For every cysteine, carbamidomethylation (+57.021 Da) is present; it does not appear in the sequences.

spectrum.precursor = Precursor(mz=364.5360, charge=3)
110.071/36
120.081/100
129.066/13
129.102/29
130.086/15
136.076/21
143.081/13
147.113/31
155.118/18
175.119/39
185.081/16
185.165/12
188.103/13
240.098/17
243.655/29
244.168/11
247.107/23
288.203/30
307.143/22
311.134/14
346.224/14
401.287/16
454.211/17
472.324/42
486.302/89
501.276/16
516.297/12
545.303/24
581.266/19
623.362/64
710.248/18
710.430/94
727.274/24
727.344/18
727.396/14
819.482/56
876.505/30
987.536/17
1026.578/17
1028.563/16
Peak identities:
175.119	y1 +R
486.302	y4 +PLT
243.655	y4++
623.362	y5 +H
819.482	y7 +PV
876.505	y8 +G
188.103	a2
110.071	immonium H
Proposed sequence: NTGPVHPLTR
Probability: 0.99
Calculated mass: 1090.5883 Da; Cleavages seen: 5 of 9; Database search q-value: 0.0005; Precursor neutral mass: 1090.586 Da

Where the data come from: Source organism: Nicotiana benthamiana. Digestion of the proteins employed trypsin. Fragment m/z values are singly charged equivalents where a charge could be assigned, and as recorded otherwise.